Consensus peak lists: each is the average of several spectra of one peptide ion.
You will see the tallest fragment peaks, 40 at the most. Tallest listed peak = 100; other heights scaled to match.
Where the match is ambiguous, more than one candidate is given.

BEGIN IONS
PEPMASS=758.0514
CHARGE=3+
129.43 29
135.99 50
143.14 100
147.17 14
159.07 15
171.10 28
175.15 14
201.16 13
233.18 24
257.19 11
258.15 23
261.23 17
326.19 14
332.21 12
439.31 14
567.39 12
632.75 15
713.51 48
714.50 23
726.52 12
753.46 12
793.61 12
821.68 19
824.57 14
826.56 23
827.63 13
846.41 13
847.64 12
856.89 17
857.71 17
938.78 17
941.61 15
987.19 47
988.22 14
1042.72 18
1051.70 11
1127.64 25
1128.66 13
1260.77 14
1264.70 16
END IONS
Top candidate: GIEPYATLYHWDLPNNLQK 99%
Mods: none | Molecular formula: C106H154N26O30 | Backbone bonds with an ion: 11 of 18
Peak assignments:
- 143.14: a2
- 135.99: imm. Y
- 713.51: y6
- 987.19: y16++
- 171.10: b2
- 1127.64: y9
- 826.56: y7
- 258.15: y2-NH3
- 821.68: y13++
- 1042.72: y17-H2O++
- 856.89: y14++
- 938.78: y15++
- 1264.70: y10
- 941.61: y8
- 159.07: imm. W
- 632.75: y10++
- 147.17: y1
- 1128.66: y9 13C
- 827.63: y7 13C
- 257.19: y2-H2O
- 1051.70: y17++

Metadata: Sampled organism(s): Zea mays. Fragment ions were generated by HCD. Low-resolution MS/MS; allow 0.5 m/z on fragment masses.